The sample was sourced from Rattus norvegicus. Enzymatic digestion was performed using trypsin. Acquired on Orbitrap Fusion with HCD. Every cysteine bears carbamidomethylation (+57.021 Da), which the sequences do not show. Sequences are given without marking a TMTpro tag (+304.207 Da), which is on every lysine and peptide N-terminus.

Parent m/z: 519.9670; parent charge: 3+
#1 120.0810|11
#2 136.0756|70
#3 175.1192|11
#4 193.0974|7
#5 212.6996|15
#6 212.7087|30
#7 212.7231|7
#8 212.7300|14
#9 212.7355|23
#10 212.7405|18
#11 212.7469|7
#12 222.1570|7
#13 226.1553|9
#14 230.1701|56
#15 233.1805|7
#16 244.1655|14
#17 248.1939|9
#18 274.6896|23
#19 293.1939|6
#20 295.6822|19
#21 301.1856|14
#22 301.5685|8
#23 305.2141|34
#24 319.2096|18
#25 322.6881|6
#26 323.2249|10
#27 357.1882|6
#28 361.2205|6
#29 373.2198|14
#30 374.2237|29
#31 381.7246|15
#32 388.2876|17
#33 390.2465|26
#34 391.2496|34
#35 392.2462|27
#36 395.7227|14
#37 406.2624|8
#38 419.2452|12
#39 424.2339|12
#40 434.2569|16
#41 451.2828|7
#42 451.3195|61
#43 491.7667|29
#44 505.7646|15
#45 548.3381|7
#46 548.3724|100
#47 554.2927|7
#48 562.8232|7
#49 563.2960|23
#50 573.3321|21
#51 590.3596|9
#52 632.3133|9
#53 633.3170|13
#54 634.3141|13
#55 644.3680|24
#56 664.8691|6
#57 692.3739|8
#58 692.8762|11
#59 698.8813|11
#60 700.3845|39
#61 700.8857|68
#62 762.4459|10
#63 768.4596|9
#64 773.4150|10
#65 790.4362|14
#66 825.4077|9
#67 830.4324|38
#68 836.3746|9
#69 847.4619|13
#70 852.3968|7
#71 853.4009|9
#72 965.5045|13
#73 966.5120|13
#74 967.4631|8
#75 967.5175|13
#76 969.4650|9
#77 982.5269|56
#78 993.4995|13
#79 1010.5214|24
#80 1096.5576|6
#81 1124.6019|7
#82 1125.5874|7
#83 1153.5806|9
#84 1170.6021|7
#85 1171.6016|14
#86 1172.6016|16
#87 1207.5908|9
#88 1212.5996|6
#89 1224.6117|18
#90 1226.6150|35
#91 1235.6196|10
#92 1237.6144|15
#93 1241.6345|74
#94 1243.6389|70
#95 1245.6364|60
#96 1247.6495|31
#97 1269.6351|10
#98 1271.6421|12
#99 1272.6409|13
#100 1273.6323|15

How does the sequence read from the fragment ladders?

Converting the precursor at m/z 519.9670 (3+) to neutral mass gives 1556.879 Da.

y series, read from the C-terminus, beginning at water plus a proton (19.018):
y1 451.3195: +432.3017 = K(+304.21)
y2 548.3724: +97.0529 = P
y4 768.4596: +220.0872 = possibly G + Y
Step from the final y ion to the whole peptide (MH+): 789.43 = an unresolved gap

With a proton (1.007) as the starting point, the b ladder from the N-terminus reads:
b1 434.2569: +433.2496 = E with the terminal +304.21
b2 590.3596: +156.1027 = R
b4 790.4362: +200.0766 = possibly A + E
b5 847.4619: +57.0257 = G
b6 1010.5214: +163.0595 = Y
From the last b ion to the whole peptide (MH+, less water): 529.35 = possibly K(+304.21) + P

These singly charged ions give only part of the sequence: ER[200.0766]GYPK.

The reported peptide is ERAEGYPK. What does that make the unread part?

The gap of 200.0766 is AE, calculated 200.080.
Its calculated mass is 1556.881 Da, and the precursor gives 1556.879.

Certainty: very strong
Marked peaks:
y1+ 451.3195
y2+ 548.3724
y2++ 274.6896
y4+ 768.4596
y7++ 562.8232
b1+ 434.2569
b2+ 590.3596
b2++ 295.6822
b4+ 790.4362
b4++ 395.7227
b5+ 847.4619
b5++ 424.2339
b6+ 1010.5214
b6++ 505.7646
b7++ 554.2927
b2-NH3+ 573.3321
b3-NH3+ 644.3680
b3-NH3++ 322.6881
b4-NH3+ 773.4150
b5-NH3+ 830.4324
b6-NH3+ 993.4995
a1+ 406.2624
a4+ 762.4459
a6+ 982.5269
int RAE 357.1882
imm. Y 136.0756
whole tag 305.2141